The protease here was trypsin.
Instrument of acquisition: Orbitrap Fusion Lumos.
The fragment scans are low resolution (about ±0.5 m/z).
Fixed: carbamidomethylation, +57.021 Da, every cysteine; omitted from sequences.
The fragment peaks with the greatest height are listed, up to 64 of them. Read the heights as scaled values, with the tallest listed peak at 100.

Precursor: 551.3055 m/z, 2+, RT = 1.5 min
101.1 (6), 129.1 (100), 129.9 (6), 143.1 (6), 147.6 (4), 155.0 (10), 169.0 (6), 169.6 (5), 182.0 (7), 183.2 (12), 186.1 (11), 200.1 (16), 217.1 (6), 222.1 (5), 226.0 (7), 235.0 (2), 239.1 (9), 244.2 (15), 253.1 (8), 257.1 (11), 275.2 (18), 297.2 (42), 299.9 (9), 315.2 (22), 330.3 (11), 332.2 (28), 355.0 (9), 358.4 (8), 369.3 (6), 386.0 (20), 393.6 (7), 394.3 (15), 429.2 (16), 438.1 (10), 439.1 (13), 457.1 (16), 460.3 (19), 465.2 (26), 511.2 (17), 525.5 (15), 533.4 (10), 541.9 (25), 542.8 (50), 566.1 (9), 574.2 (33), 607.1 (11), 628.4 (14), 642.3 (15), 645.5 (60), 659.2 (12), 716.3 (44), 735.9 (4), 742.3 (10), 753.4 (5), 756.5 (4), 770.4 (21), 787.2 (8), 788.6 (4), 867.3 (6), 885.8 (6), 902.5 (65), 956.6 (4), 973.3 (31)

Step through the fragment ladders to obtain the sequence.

For precursor m/z 551.3055 and charge 2+: neutral mass 1100.596 Da.

Beginning at water plus a proton (19.018), read the y ions from the C-terminus:
y2 275.2: +256.2 = a gap consistent with K/Q + K/Q
y3 332.2: +57.0 = G
y4 460.3: +128.1 = K/Q
y5 574.2: +113.9 = N
y6 645.5: +71.3 = A
y7 716.3: +70.8 = A
y ion 902.5: +186.2 = tentatively W, or A + D, or E + G, or S + V, order unknown
y ion 973.3: +70.8 = A
Mass difference, last y ion to MH+: 128.3 = K/Q

b series, read from the N-terminus, beginning at a proton (1.007):
b2 200.1: +199.1 = tentatively A + K/Q, order unknown
b3 315.2: +115.1 = D
b5 457.1: +141.9 = a gap consistent with A + A
b7 642.3: +185.2 = tentatively A + N, or G + K/Q, order unknown

From b 315.2, y 716.3 and the neutral mass: 71.1 = A

These steps get as far as (K/Q)ADAAAN(K/Q)G<256.2>, leaving the gaps open.

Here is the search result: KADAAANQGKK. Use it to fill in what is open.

KK accounts for the 256.2 gap (calc. 256.190).
The peptide's calculated mass is 1100.594 Da.

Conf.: 99%
Marked peaks:
- y_2, 275.2
- y_3, 332.2
- y_4, 460.3
- y_5, 574.2
- y_6, 645.5
- y_7, 716.3
- y_8²⁺, 394.3
- y_9, 902.5
- y_10, 973.3
- b_2, 200.1
- b_3, 315.2
- b_5, 457.1
- b_7, 642.3
- y_1-H2O, 129.1
- y_2-H2O, 257.1
- b_2-H2O, 182.0
- b_3-H2O, 297.2
- b_5-H2O, 439.1
- b_6-NH3, 511.2
- b_8-NH3, 753.4
- a_1, 101.1
- a_5, 429.2
- a_8, 742.3
- b_8 or y_8-NH3, 770.4